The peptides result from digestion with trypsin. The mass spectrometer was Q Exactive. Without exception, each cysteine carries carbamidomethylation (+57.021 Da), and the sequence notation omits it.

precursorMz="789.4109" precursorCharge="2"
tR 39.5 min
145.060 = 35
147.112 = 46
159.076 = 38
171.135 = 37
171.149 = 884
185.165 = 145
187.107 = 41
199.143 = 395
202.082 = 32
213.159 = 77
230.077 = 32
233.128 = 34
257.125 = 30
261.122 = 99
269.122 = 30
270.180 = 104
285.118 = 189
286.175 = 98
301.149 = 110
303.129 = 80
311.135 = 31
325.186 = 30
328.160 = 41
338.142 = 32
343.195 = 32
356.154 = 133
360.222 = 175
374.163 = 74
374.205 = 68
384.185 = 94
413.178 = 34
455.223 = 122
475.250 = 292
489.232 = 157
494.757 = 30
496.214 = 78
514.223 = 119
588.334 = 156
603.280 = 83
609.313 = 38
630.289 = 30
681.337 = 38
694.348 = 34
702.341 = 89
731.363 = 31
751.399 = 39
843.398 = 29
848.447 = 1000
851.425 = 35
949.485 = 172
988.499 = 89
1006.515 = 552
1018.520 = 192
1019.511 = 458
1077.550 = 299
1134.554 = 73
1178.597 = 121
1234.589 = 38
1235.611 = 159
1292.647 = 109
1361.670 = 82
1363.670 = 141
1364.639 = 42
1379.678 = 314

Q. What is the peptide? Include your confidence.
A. VVSGGTAGTPYIDNVK (0.99)

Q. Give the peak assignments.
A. 147.112 y1; 360.222 y3; 475.250 y4; 588.334 y5; 751.399 y6; 848.447 y7; 949.485 y8; 1006.515 y9; 1077.550 y10; 1178.597 y11; 1235.611 y12; 1292.647 y13; 1379.678 y14; 199.143 b2; 286.175 b3; 343.195 b4; 988.499 y9-H2O; 494.757 y9-H2O++; 609.313 y12-H2O++; 1361.670 y14-H2O; 681.337 y14-H2O++; 731.363 y15-NH3++; 325.186 b4-H2O; 171.149 a2; 145.060 int SG; 159.076 int GT; 187.107 int VS; 202.082 int SGG; 230.077 int DN; 233.128 int PY-CO; 261.122 int PY; 301.149 int VSGG; 303.129 int SGGT; 374.205 int PYI; 489.232 int PYID; 702.341 int PYIDNV

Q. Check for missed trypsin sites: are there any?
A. No missed sites.

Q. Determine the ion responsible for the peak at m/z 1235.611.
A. m/z 1235.611: y12, the last 12 residues (GTAGTPYIDNVK), charge 1+.